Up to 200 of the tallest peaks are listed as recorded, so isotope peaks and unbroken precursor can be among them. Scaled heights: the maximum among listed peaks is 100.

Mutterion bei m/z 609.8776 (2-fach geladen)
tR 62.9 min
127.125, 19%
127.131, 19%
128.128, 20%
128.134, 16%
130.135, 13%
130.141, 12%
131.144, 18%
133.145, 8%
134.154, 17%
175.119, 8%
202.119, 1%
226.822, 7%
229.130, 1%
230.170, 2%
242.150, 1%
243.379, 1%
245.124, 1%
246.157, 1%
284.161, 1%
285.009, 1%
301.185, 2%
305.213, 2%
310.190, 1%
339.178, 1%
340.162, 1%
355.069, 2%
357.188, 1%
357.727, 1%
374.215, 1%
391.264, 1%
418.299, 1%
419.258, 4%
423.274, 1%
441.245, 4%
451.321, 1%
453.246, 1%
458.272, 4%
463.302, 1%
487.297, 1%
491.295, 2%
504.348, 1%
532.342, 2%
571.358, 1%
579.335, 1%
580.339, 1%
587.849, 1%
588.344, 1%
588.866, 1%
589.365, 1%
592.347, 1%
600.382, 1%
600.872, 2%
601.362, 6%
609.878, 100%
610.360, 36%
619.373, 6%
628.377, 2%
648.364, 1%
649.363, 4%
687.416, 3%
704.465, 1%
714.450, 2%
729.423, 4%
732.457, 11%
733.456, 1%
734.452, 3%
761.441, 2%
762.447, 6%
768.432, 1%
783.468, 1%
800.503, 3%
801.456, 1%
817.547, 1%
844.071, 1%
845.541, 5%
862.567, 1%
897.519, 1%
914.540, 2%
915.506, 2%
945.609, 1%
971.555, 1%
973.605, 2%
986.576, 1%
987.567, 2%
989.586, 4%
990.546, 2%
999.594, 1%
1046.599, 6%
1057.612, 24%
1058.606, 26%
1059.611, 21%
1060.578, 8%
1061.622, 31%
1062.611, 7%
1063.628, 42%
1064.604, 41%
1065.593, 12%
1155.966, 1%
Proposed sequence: (tmtpro)-NLSLLQAR
Probability: 99%
Modifications: a TMTpro tag on the N-terminus
Chemical formula: C47[13C]7H96N14[15N]2O15
Theoretical neutral mass: 1217.7417 Da
Error: -0.8 ppm
Bonds covered: 7 of 7
Ions assigned:
parent++ 609.878
reporter ion 128.128
reporter ion 127.125
reporter ion 127.131
reporter ion 131.144
reporter ion 134.154
reporter ion 128.134
reporter ion 130.135
reporter ion 130.141
b4 732.457
y1 175.119
reporter ion 133.145
b3 619.373
parent-NH3++ 601.362
b5 845.541
b1 419.258
y6 687.416
y7 800.503
b2 532.342
b6 973.605
tag ion 305.213
parent-H2O++ 600.872
b4-H2O 714.450
a4 704.465
b4 13C 733.456
y2 246.157
y3-NH3 357.188
y5 600.382
y2-NH3 229.130
y3 374.215
a5 817.547
y4 487.297
a1 391.264
a2 504.348
a6 945.609
y7-NH3 783.468
Probably co-isolated: (tmtpro)-WTGIPVSR (2+, m/z 610.36): y4 458.272, y5 571.358, y6 628.377, b3 649.363, y7 729.423, b4 762.447

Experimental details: enzyme=trypsin. The measurements were made on Orbitrap Fusion Lumos.